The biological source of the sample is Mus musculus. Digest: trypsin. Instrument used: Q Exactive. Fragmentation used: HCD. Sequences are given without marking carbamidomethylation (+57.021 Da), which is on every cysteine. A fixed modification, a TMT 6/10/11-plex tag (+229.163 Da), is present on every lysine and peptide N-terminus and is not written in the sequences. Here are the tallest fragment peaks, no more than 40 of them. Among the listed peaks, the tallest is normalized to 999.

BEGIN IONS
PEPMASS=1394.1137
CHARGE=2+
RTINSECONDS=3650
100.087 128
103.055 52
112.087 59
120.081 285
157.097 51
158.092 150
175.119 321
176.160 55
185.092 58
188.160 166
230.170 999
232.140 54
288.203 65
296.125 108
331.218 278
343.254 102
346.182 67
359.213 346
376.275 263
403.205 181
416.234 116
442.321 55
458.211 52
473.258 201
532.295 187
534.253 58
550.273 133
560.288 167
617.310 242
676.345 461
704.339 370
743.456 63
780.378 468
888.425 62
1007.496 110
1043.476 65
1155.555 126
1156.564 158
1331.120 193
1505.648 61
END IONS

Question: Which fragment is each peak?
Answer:
| m/z | ion |
|---|---|
| 175.119 | y1 +R |
| 232.140 | y2 +G |
| 346.182 | y4 +GG |
| 403.205 | y5 +G |
| 550.273 | y6 +F |
| 359.213 | b1 +E |
| 416.234 | b2 +G |
| 473.258 | b3 +G |
| 560.288 | b4 +S |
| 617.310 | b5 +G |
| 704.339 | b6 +S |
| 888.425 | b8 +PS |
| 158.092 | y1-17 |
| 780.378 | y8-64 |
| 1155.555 | y11-64 |
| 331.218 | a1 |
| 532.295 | a4 |
| 676.345 | a6 |
| 157.097 | int SP-28 |
| 185.092 | int SP |
| 112.087 | immonium R-17 |
| 120.081 | immonium F |
| 230.170 | cleaved tag |
| 1156.564 | y11-64 iso1 |

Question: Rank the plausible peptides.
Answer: EGGSGSPSFSSPM(ox)DIFDM(ox)FFGGGGR (confidence 0.99)

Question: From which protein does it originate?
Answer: DnaJ homolog subfamily A member 4 (Dnaja4, Q9JMC3), residues 74 to 98.